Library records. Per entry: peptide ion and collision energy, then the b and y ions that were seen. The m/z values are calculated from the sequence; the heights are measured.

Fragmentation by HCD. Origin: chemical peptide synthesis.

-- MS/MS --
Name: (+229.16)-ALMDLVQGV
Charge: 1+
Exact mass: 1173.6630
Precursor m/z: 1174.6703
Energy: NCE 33
301.21:17.00%(b1) 303.17:2.00%(y3) 414.29:23.00%(b2) 545.33:15.00%(b3) 660.36:100.00%(b4) 773.44:62.01%(b5) 872.51:43.99%(b6) 1000.57:18.01%(b7) 1057.59:5.00%(b8)

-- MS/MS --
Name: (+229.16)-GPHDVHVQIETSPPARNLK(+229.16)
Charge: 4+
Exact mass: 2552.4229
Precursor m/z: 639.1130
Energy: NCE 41
261.16:11.00%(b3 2+) 287.19:12.00%(b1) 318.67:52.00%(b4 2+) 368.20:11.00%(b5 2+) 376.28:33.01%(y1) 384.24:4.00%(b2) 436.73:36.01%(b6 2+) 486.27:7.00%(b7 2+) 489.36:4.00%(y2) 512.83:18.01%(y7 2+)
521.30:8.00%(b3) 550.30:13.00%(b8 2+) 556.34:11.00%(y8 2+) 603.40:8.00%(y3) 606.87:17.00%(y9 2+) 636.33:100.00%(b4) 671.39:18.01%(y10 2+) 727.93:20.00%(y11 2+) 735.40:46.00%(b5) 791.96:23.00%(y12 2+)
841.49:15.00%(y13 2+) 872.46:4.00%(b6) 927.59:2.00%(y6) 1024.65:6.00%(y7) 1111.68:2.00%(y8) 1212.73:3.00%(y9)

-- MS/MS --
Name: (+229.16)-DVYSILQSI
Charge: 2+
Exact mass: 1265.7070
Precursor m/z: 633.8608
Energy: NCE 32
132.10:10.00%(y1) 219.13:24.00%(y2) 345.20:3.00%(b1) 347.19:7.00%(y3) 444.27:9.00%(b2) 607.33:14.00%(b3) 694.36:62.99%(b4) 807.45:100.00%(b5) 920.53:52.00%(b6) 1048.59:14.00%(b7)

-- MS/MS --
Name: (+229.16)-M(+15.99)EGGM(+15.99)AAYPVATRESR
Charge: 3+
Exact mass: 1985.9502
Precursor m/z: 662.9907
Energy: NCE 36
175.12:20.78%(y1) 262.15:100.00%(y2) 274.15:3.90%(y4 2+) 324.67:2.60%(y5 2+) 360.19:5.19%(y6 2+) 377.21:5.19%(b1) 391.19:7.79%(y3) 458.25:51.95%(y8 2+) 506.25:3.90%(b2) 539.79:12.99%(y9 2+)
547.29:1.30%(y4) 563.27:2.60%(b3) 575.30:9.09%(y10 2+) 610.82:20.78%(y11 2+) 648.34:3.90%(y5) 684.34:1.30%(y12 2+) 712.85:2.60%(y13 2+) 719.38:7.79%(y6) 741.36:10.39%(y14 2+) 767.33:10.39%(b5)
805.88:9.09%(y15 2+) 818.45:9.09%(y7) 838.36:10.39%(b6) 863.41:7.79%(b14 2+) 909.40:14.28%(b7) 915.50:40.26%(y8) 1072.46:3.90%(b8) 1078.56:5.19%(y9) 1149.60:2.60%(y10)